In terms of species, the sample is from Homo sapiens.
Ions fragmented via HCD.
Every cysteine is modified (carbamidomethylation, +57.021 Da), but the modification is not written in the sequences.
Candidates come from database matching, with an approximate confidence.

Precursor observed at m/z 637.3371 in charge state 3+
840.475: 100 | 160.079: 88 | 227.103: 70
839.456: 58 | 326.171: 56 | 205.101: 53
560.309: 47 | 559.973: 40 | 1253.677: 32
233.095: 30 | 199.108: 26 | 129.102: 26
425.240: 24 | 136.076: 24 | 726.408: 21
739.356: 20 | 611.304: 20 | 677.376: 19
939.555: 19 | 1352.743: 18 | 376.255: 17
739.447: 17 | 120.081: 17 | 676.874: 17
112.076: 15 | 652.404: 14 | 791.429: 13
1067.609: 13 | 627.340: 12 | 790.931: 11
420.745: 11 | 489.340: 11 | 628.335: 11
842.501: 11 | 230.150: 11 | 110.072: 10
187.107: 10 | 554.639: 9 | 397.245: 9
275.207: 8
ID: MTPEVVGEQVTSYLTKK
Estimated probability: 99%
Calculated mass: 1908.9867 Da | Mass error: +1.5 ppm | Share of listed intensity explained: 79% | Cleavages seen: 12 of 16 | Order not shown by the fragments: M1-T2, G7-E8, T11-S12
Interpreted peaks: y1-H2O 129.102, Imm-Y 136.076, internal-TP 199.108, a2 205.101, internal-PE 227.103, internal-TK 230.150, b2 233.095, y2 275.207, internal-PEV 326.171, y3 376.255, y7²⁺ 420.745, internal-PEVV 425.240, y4 489.340, y15³⁺ 559.973, y15³⁺ iso1 560.309, internal-PEVVGE 611.304, y11²⁺ 627.340, y5 652.404, y12²⁺ 676.874, y12²⁺ iso1 677.376, y13²⁺ 726.408, y14²⁺ 790.931, y14²⁺ iso1 791.429, y15²⁺ 839.456, y7 840.475, y8 939.555, y9 1067.609, y11 1253.677, y12 1352.743